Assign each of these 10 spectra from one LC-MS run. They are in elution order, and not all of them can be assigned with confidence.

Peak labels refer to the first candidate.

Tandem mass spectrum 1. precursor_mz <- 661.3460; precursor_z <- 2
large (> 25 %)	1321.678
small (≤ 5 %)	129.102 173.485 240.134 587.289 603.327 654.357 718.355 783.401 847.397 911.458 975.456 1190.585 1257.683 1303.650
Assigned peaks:
- b5+, 603.33
- b6+ +D, 718.36
- b7+ +E, 847.40
- b8+ +Q, 975.46
- b10+ +KS, 1190.59
- b6-CH4SO+, 654.36
- b7-CH4SO+, 783.40
- b8-CH4SO+, 911.46
- parent+, 1321.68
First choice: RIM[+15.9949]SVDEQKSL (prob. 90%)
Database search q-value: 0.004

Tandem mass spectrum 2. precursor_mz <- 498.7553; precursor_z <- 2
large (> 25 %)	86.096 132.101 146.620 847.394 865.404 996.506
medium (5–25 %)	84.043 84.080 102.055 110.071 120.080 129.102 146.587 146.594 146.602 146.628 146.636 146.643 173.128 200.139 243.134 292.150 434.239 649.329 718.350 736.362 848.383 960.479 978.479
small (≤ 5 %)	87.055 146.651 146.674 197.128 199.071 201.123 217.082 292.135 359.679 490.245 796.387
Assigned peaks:
- y1+ +L, 132.10
- b2+ +KA, 200.14
- b4+ +SF, 434.24
- b6+ +TN, 649.33
- b7+ +S, 736.36
- b8+ +E, 865.40
- y2-H2O+, 243.13
- b7-H2O+, 718.35
- b7-H2O++, 359.68
- b8-H2O+, 847.39
- b8-NH3+, 848.38
- int(SE-H2O), 199.07
- int(SE), 217.08
- immonium E-H2O, 84.04
- immonium K-NH3, 84.08
- immonium L/I, 86.10
- immonium N, 87.06
- immonium E, 102.06
- immonium F, 120.08
First choice: KASFTNSEL (prob. 99%)
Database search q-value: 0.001

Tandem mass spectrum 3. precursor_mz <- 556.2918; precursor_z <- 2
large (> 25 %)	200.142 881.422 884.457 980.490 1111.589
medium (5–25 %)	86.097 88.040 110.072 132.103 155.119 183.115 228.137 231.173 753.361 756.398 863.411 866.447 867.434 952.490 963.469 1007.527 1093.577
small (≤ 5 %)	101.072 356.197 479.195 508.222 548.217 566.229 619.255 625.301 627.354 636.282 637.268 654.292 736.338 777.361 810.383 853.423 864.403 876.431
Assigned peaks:
- y1+ +L, 132.10
- y2+ +V, 231.17
- y6+, 627.35
- y7+ +E, 756.40
- y8+ +Q, 884.46
- b2+ +NL, 228.14
- b3+ +Q, 356.20
- b7+, 810.38
- b8+ +A, 881.42
- b9+ +V, 980.49
- y8-H2O+, 866.45
- y8-NH3+, 867.43
- b8-H2O+, 863.41
- b8-NH3+, 864.40
- b9-NH3+, 963.47
- a2+, 200.14
- a8+, 853.42
- a9+, 952.49
- parent+, 1111.59
- immonium L/I, 86.10
- immonium Q, 101.07
- immonium H, 110.07
First choice: NLQETHSAVL (prob. 99%)
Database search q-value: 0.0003

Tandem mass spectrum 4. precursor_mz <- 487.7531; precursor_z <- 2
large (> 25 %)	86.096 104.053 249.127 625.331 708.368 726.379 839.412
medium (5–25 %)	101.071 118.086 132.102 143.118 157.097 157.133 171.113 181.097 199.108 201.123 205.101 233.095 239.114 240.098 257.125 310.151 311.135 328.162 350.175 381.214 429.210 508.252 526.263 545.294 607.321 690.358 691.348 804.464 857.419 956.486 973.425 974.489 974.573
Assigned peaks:
- y1+ +V, 118.09
- y2+ +M, 249.13
- y3+ +T, 350.18
- b2+ +QQ, 257.13
- b3+ +A, 328.16
- b5+ +PT, 526.26
- b6+ +V, 625.33
- b7+ +T, 726.38
- b8+ +M, 857.42
- b2-H2O+, 239.11
- b2-NH3+, 240.10
- b3-H2O+, 310.15
- b3-NH3+, 311.14
- b5-H2O+, 508.25
- b6-H2O+, 607.32
- b7-H2O+, 708.37
- b8-H2O+, 839.41
- a1+, 101.07
- int(PT-CO), 171.11
- int(PT-H2O), 181.10
- int(PT), 199.11
- int(TV), 201.12
- int(TM-CO), 205.10
- int(TM), 233.10
- immonium M, 104.05
First choice: QQAPTVTMV (prob. 99%)
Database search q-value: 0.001

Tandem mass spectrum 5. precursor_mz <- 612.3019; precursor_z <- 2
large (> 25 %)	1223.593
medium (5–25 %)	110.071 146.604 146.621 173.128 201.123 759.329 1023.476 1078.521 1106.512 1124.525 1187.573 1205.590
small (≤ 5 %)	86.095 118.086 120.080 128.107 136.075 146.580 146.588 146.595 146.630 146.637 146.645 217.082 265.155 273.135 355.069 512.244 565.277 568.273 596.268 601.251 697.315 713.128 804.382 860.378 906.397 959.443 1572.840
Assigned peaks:
- y1+ +V, 118.09
- y2+ +F, 265.16
- y4+ +HY, 565.28
- y8+, 1023.48
- y8++, 512.24
- y9+ +T, 1124.53
- b2+ +VT, 201.12
- b8+, 959.44
- b9+ +F, 1106.51
- a2+, 173.13
- a9+, 1078.52
- parent+, 1223.59
- immonium L/I, 86.10
- immonium H, 110.07
- immonium F, 120.08
- immonium Y, 136.08
First choice: VTSEELHYFV (prob. 99%)
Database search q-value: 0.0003

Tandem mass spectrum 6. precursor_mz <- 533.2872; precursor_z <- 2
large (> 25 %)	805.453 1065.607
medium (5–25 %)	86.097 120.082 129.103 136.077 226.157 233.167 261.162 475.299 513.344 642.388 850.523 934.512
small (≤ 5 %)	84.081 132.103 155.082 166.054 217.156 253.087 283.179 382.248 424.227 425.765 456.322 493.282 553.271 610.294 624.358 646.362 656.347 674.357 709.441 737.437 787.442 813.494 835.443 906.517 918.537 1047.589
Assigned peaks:
- y1+ +M[+15.9949], 166.05
- y2+ +S, 253.09
- y5+ +PLF, 610.29
- b7+, 813.49
- immonium K-NH3, 84.08
- immonium L/I, 86.10
- immonium F, 120.08
First choice: KLVDPLFSM[+15.9949] (prob. 90%)
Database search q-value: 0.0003

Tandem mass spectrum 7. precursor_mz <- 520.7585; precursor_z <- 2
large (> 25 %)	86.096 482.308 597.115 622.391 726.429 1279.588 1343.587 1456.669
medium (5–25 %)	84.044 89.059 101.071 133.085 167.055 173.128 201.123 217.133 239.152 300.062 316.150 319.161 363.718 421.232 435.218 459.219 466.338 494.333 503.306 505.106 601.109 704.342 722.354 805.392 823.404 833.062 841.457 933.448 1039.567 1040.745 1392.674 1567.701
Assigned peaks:
- y3+ +TQA, 319.16
- b7+, 722.35
- b8+ +T, 823.40
- b7-H2O+, 704.34
- b8-H2O+, 805.39
- b9-H2O+, 933.45
- immonium Q-NH3, 84.04
- immonium L/I, 86.10
- immonium Q, 101.07
First choice: TM[+15.9949]GLFGVTQA (prob. 60%); alternatively other (prob. 40%)
Probable co-eluting peptide: SLDPFPPRI (2+, m/z 521.29): b2+ 201.12, b3+ 316.15, y4+ 482.31, y6+ 726.43, y7+ 841.46

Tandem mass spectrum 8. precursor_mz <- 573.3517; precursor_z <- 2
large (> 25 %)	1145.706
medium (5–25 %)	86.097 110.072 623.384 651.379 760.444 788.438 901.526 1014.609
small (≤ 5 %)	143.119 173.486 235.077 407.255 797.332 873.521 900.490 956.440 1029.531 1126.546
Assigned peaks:
- b3+ +RIH, 407.26
- b5+ +PF, 651.38
- b6+ +H, 788.44
- b7+ +I, 901.53
- b8+ +L, 1014.61
- a5+, 623.38
- a6+, 760.44
- parent+, 1145.71
- immonium L/I, 86.10
- immonium H, 110.07
First choice: RIHPFHILI (prob. 99%)
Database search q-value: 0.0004

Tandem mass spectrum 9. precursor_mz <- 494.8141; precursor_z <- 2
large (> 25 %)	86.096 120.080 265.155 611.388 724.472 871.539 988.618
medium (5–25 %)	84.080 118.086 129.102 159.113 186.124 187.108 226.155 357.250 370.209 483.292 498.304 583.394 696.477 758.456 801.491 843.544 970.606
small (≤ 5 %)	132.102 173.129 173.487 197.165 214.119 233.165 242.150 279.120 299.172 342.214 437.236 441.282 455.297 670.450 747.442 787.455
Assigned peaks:
- y1+ +V, 118.09
- y2+ +F, 265.16
- y8+, 747.44
- b5+, 441.28
- b6+ +G, 498.30
- b7+ +L, 611.39
- b8+ +L, 724.47
- b9+ +F, 871.54
- a7+, 583.39
- a8+, 696.48
- a9+, 843.54
- parent+, 988.62
- int(IAG), 242.15
- int(GAGL), 299.17
- immonium K-NH3, 84.08
- immonium L/I, 86.10
- immonium F, 120.08
First choice: KIAGAGLLFV (prob. 99%)
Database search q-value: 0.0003

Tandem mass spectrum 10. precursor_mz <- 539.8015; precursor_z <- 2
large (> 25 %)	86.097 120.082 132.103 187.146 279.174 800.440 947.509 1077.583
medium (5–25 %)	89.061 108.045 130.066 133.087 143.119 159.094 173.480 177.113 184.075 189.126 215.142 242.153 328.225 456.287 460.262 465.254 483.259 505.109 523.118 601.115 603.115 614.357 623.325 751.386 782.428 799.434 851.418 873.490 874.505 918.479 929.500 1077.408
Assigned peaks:
- y1+ +L, 132.10
- y2+ +F, 279.17
- y3+ +W, 465.25
- y5+ +GT, 623.33
- y6+ +Q, 751.39
- b2+ +TI, 215.14
- b3+ +I, 328.23
- b4+ +Q, 456.29
- b6+ +GT, 614.36
- b7+ +W, 800.44
- b8+ +F, 947.51
- b7-H2O+, 782.43
- b8-H2O+, 929.50
- a2+, 187.15
- int(IQ), 242.15
- immonium L/I, 86.10
- immonium F, 120.08
- immonium W, 159.09
First choice: TIIQGTWFL (prob. 99%)
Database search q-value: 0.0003

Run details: Origin (species): Homo sapiens. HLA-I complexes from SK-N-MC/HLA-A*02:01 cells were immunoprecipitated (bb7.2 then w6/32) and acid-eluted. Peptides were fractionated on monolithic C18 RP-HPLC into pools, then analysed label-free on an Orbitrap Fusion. Experimental condition: run type: fraction series; strain: SK-N-MC expressing HLA-A*02:01; material: cells; health: Ewing sarcoma; treatment: untreated; extract: HLA class I peptides (bb7.2 immunoprecipitation); fraction: 5. Take into account that no protease digestion was applied to these peptides. The experiment used Orbitrap Fusion as its mass spectrometer.